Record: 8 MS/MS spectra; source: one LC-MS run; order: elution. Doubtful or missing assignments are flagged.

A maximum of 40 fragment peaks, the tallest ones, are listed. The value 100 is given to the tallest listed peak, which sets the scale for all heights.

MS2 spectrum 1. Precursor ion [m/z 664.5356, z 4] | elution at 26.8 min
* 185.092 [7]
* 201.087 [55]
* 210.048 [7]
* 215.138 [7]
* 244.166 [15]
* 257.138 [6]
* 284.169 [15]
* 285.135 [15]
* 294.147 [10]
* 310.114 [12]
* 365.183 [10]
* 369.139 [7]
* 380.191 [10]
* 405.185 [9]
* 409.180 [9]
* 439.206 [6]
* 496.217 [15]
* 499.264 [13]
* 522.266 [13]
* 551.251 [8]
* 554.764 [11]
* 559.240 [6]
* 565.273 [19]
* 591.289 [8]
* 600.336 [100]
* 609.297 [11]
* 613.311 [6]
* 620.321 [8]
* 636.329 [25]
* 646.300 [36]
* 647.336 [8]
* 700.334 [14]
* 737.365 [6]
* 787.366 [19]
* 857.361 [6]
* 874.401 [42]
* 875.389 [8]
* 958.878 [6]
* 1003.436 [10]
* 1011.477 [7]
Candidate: AELN[Deamidated]GHVSPSNSDDNNESSSNSQHK [0.60]; or AELNGHVSPSNSDDN[Deamidated]NESSSNSQHK [0.10]; or AELNGHVSPSN[Deamidated]SDDNNESSSNSQHK [0.05]
Measured neutral mass: 2654.113 Da
Peak identities for the first candidate:
* 185.092 [7] (?)
* 201.087 [55] (b2)
* 210.048 [7] (?)
* 215.138 [7] (?)
* 244.166 [15] (?)
* 257.138 [6] (?)
* 284.169 [15] (y2)
* 285.135 [15] (?)
* 294.147 [10] (?)
* 310.114 [12] (int N[Deamidated]GH)
* 365.183 [10] (?)
* 369.139 [7] (?)
* 380.191 [10] (?)
* 405.185 [9] (?)
* 409.180 [9] (int N[Deamidated]GHV)
* 439.206 [6] (?)
* 496.217 [15] (?)
* 499.264 [13] (y4)
* 522.266 [13] (?)
* 551.251 [8] (?)
* 554.764 [11] (?)
* 559.240 [6] (y10^2)
* 565.273 [19] (?)
* 591.289 [8] (?)
* 600.336 [100] (?)
* 609.297 [11] (?)
* 613.311 [6] (y5)
* 620.321 [8] (?)
* 636.329 [25] (?)
* 646.300 [36] (?)
* 647.336 [8] (?)
* 700.334 [14] (y6)
* 737.365 [6] (?)
* 787.366 [19] (y7)
* 857.361 [6] (y8-NH3)
* 874.401 [42] (y8)
* 875.389 [8] (?)
* 958.878 [6] (y18-NH3^2)
* 1003.436 [10] (y9)
* 1011.477 [7] (?)

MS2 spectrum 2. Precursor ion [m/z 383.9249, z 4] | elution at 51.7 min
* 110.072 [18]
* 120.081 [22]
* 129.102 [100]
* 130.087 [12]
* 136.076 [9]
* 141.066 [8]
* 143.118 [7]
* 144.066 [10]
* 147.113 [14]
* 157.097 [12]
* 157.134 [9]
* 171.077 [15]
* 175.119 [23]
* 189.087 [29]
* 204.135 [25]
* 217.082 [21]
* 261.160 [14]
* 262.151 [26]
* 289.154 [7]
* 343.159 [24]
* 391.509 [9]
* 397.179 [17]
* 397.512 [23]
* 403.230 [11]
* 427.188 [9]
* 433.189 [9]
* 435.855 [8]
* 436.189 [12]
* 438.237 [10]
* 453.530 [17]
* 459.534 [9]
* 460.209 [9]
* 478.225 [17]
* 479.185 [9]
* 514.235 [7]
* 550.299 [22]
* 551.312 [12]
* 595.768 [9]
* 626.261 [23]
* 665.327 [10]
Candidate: no peptide assigned
Measured neutral mass: 1531.670 Da

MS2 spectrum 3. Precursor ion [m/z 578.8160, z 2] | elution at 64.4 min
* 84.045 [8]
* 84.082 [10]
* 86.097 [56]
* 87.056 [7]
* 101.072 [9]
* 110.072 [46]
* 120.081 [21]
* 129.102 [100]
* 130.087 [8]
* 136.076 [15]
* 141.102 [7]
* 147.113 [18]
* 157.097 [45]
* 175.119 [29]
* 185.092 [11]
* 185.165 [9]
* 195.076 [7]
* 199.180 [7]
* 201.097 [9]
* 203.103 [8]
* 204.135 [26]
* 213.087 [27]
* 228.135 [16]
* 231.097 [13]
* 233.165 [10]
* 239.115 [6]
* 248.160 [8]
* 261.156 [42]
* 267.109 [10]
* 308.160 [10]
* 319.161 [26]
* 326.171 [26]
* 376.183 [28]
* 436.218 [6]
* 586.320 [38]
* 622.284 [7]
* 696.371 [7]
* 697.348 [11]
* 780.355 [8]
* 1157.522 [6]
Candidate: ETIVQPLN[Deamidated]NK [0.95]
Backbone bonds with an ion: 5 of 9; Measured neutral mass: 1155.617 Da; Residues the ladder does not order: E1-T2, I3-Q5, P6-L7
Peak identities:
* 84.045 [8] (E-H2O immonium)
* 84.082 [10] (K-NH3 immonium)
* 86.097 [56] (L/I immonium)
* 87.056 [7] (N immonium)
* 101.072 [9] (Q immonium)
* 110.072 [46] (?)
* 120.081 [21] (?)
* 129.102 [100] (y1-H2O)
* 130.087 [8] (y1-NH3)
* 136.076 [15] (?)
* 141.102 [7] (?)
* 147.113 [18] (y1)
* 157.097 [45] (?)
* 175.119 [29] (?)
* 185.092 [11] (?)
* 185.165 [9] (?)
* 195.076 [7] (?)
* 199.180 [7] (?)
* 201.097 [9] (?)
* 203.103 [8] (a2)
* 204.135 [26] (?)
* 213.087 [27] (b2-H2O)
* 228.135 [16] (?)
* 231.097 [13] (b2)
* 233.165 [10] (?)
* 239.115 [6] (?)
* 248.160 [8] (?)
* 261.156 [42] (y2)
* 267.109 [10] (?)
* 308.160 [10] (?)
* 319.161 [26] (?)
* 326.171 [26] (b3-H2O)
* 376.183 [28] (y3)
* 436.218 [6] (?)
* 586.320 [38] (y5)
* 622.284 [7] (?)
* 696.371 [7] (?)
* 697.348 [11] (y6-NH3)
* 780.355 [8] (?)
* 1157.522 [6] (?)

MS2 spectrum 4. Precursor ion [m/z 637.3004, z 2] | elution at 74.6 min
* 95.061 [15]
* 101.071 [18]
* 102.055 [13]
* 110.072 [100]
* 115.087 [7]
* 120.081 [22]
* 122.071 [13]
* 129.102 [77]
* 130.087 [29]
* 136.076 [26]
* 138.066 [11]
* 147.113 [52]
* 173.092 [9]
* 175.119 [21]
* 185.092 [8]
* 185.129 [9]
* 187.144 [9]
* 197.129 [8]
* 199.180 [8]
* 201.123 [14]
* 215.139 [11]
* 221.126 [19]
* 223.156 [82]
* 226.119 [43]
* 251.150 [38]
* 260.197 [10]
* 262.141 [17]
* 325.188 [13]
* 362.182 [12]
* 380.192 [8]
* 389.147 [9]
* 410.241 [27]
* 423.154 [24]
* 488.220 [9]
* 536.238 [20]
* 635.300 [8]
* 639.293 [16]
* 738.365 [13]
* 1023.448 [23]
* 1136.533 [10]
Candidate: no reliable match
Measured neutral mass: 1272.586 Da

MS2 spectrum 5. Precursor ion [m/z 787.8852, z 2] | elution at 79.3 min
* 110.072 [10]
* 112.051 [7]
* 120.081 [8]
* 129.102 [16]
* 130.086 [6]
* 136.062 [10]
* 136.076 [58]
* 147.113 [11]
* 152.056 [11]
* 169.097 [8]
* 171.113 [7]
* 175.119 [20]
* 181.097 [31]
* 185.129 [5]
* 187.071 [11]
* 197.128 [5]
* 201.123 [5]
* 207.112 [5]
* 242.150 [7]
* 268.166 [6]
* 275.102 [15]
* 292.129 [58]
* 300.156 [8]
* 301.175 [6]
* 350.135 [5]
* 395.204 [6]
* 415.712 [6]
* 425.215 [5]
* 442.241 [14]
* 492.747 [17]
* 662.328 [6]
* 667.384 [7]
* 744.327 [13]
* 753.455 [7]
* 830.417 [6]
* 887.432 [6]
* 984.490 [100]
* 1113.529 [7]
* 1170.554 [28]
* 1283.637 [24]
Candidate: YQLGEPGPAGYP[Oxidation]GPR [0.70]
Measured neutral mass: 1573.756 Da
Peak identities:
* 110.072 [10] (?)
* 112.051 [7] (?)
* 120.081 [8] (?)
* 129.102 [16] (?)
* 130.086 [6] (?)
* 136.062 [10] (?)
* 136.076 [58] (Y immonium)
* 147.113 [11] (?)
* 152.056 [11] (?)
* 169.097 [8] (int PA)
* 171.113 [7] (int LG)
* 175.119 [20] (y1)
* 181.097 [31] (?)
* 185.129 [5] (?)
* 187.071 [11] (int GE)
* 197.128 [5] (?)
* 201.123 [5] (?)
* 207.112 [5] (?)
* 242.150 [7] (int QL)
* 268.166 [6] (?)
* 275.102 [15] (b2-NH3)
* 292.129 [58] (b2)
* 300.156 [8] (int LGE)
* 301.175 [6] (?)
* 350.135 [5] (?)
* 395.204 [6] (?)
* 415.712 [6] (y8^2)
* 425.215 [5] (y4-NH3)
* 442.241 [14] (y4)
* 492.747 [17] (y10^2)
* 662.328 [6] (y6)
* 667.384 [7] (?)
* 744.327 [13] (?)
* 753.455 [7] (?)
* 830.417 [6] (y8)
* 887.432 [6] (y9)
* 984.490 [100] (y10)
* 1113.529 [7] (y11)
* 1170.554 [28] (y12)
* 1283.637 [24] (y13)

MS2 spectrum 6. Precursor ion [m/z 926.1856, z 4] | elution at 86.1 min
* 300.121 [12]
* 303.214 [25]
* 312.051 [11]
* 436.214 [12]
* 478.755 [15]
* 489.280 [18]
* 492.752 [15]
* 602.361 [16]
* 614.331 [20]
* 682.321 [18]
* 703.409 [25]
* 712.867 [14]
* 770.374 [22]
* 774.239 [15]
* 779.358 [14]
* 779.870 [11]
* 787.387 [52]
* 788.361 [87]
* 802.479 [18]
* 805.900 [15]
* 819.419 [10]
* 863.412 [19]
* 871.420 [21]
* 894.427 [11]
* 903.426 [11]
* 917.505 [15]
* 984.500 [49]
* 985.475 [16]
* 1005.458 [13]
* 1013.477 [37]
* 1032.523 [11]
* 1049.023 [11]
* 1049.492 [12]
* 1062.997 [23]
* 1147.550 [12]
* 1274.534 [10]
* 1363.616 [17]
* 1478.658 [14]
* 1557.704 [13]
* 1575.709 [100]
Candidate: APATQQHHLPITEDADQDGVPDSEDDDVTLADRK at M+2 [0.99]
Backbone bonds with an ion: 18 of 33; Measured neutral mass: 3700.713 Da (M+2 peak); Residues the ladder does not order: A1-H8, P10-E13, Q17-G19, S23-E24, A31-D32, R33-K34
Peak identities:
* 300.121 [12] (int PDS)
* 303.214 [25] (y2)
* 312.051 [11] (?)
* 436.214 [12] (b8^2)
* 478.755 [15] (?)
* 489.280 [18] (y4)
* 492.752 [15] (b9^2)
* 602.361 [16] (y5)
* 614.331 [20] (?)
* 682.321 [18] (y12^2)
* 703.409 [25] (y6)
* 712.867 [14] (b13^2)
* 770.374 [22] (b14^2)
* 774.239 [15] (?)
* 779.358 [14] (y14-H2O^2)
* 779.870 [11] (?)
* 787.387 [52] (?)
* 788.361 [87] (y14^2)
* 802.479 [18] (y7)
* 805.900 [15] (b15^2)
* 819.419 [10] (?)
* 863.412 [19] (b16^2)
* 871.420 [21] (b8)
* 894.427 [11] (?)
* 903.426 [11] (?)
* 917.505 [15] (y8)
* 984.500 [49] (b9)
* 985.475 [16] (?)
* 1005.458 [13] (?)
* 1013.477 [37] (b19^2)
* 1032.523 [11] (y9)
* 1049.023 [11] (?)
* 1049.492 [12] (?)
* 1062.997 [23] (b20^2)
* 1147.550 [12] (y10)
* 1274.534 [10] (?)
* 1363.616 [17] (?)
* 1478.658 [14] (y13)
* 1557.704 [13] (y14-H2O)
* 1575.709 [100] (y14)

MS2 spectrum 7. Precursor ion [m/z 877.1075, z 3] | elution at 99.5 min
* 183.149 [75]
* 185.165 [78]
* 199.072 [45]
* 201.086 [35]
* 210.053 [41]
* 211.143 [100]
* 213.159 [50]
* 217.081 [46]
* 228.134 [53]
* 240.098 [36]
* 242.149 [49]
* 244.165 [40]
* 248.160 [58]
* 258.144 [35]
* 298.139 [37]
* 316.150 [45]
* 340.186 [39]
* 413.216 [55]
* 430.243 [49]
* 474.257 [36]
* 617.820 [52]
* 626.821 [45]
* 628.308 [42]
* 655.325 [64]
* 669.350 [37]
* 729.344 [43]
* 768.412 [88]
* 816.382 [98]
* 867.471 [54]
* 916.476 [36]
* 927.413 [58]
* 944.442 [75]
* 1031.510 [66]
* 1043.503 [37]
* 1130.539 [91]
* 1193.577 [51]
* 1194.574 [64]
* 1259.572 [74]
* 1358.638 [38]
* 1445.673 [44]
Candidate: IPIESEVVQSTSVESVQSTSQHEK at M+1 [0.99]
Backbone bonds with an ion: 14 of 23; Measured neutral mass: 2628.301 Da (M+1 peak); Residues the ladder does not order: I1-P2, I3-E6, Q9-T11, S20-Q21, H22-K24
Peak identities:
* 183.149 [75] (a2)
* 185.165 [78] (?)
* 199.072 [45] (int ES-H2O)
* 201.086 [35] (?)
* 210.053 [41] (?)
* 211.143 [100] (b2)
* 213.159 [50] (?)
* 217.081 [46] (int ES)
* 228.134 [53] (int VQ)
* 240.098 [36] (?)
* 242.149 [49] (?)
* 244.165 [40] (?)
* 248.160 [58] (?)
* 258.144 [35] (y2-H2O)
* 298.139 [37] (int SEV-H2O)
* 316.150 [45] (int SEV)
* 340.186 [39] (int PIE)
* 413.216 [55] (y3)
* 430.243 [49] (?)
* 474.257 [36] (?)
* 617.820 [52] (?)
* 626.821 [45] (?)
* 628.308 [42] (y5)
* 655.325 [64] (int PIESEV)
* 669.350 [37] (b6)
* 729.344 [43] (y6)
* 768.412 [88] (b7)
* 816.382 [98] (y7)
* 867.471 [54] (b8)
* 916.476 [36] (?)
* 927.413 [58] (y8-NH3)
* 944.442 [75] (y8)
* 1031.510 [66] (?)
* 1043.503 [37] (y9)
* 1130.539 [91] (y10)
* 1193.577 [51] (?)
* 1194.574 [64] (?)
* 1259.572 [74] (y11)
* 1358.638 [38] (y12)
* 1445.673 [44] (y13)

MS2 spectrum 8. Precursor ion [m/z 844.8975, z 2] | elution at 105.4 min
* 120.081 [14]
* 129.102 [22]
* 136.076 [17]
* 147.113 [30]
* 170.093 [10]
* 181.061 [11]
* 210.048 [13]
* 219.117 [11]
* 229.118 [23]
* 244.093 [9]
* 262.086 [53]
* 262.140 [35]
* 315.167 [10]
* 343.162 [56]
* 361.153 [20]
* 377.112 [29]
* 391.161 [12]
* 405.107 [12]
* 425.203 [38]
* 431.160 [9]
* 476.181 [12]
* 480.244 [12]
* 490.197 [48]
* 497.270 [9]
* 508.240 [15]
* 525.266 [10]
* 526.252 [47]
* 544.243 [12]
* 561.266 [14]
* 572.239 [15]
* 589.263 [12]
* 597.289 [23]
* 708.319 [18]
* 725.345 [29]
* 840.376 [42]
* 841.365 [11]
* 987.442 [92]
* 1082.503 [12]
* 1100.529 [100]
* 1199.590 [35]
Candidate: LN[Deamidated]NM[Oxidation]VLFDQATYDK [0.95]
Backbone bonds with an ion: 12 of 13; Measured neutral mass: 1687.780 Da; Residues the ladder does not order: L1-N2
Peak identities:
* 120.081 [14] (F immonium)
* 129.102 [22] (y1-H2O)
* 136.076 [17] (Y immonium)
* 147.113 [30] (y1)
* 170.093 [10] (?)
* 181.061 [11] (?)
* 210.048 [13] (?)
* 219.117 [11] (?)
* 229.118 [23] (b2)
* 244.093 [9] (int DQ)
* 262.086 [53] (int NM[Oxidation])
* 262.140 [35] (y2)
* 315.167 [10] (a3)
* 343.162 [56] (b3)
* 361.153 [20] (int NM[Oxidation]V)
* 377.112 [29] (int N[Deamidated]NM[Oxidation])
* 391.161 [12] (int FDQ)
* 405.107 [12] (?)
* 425.203 [38] (y3)
* 431.160 [9] (?)
* 476.181 [12] (int N[Deamidated]NM[Oxidation]V)
* 480.244 [12] (?)
* 490.197 [48] (b4)
* 497.270 [9] (?)
* 508.240 [15] (y4-H2O)
* 525.266 [10] (b5-CH4SO)
* 526.252 [47] (y4)
* 544.243 [12] (?)
* 561.266 [14] (a5)
* 572.239 [15] (b5-NH3)
* 589.263 [12] (b5)
* 597.289 [23] (y5)
* 708.319 [18] (y6-NH3)
* 725.345 [29] (y6)
* 840.376 [42] (y7)
* 841.365 [11] (?)
* 987.442 [92] (y8)
* 1082.503 [12] (?)
* 1100.529 [100] (y9)
* 1199.590 [35] (y10)

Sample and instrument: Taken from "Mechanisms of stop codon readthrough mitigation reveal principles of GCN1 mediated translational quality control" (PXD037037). Species listed for the study: Caenorhabditis elegans and Homo sapiens. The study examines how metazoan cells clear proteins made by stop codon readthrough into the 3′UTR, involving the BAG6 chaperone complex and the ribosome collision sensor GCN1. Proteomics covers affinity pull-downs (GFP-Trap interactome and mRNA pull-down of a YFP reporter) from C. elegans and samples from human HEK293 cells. The digestion used trypsin. Acquisition: HCD on Q Exactive HF.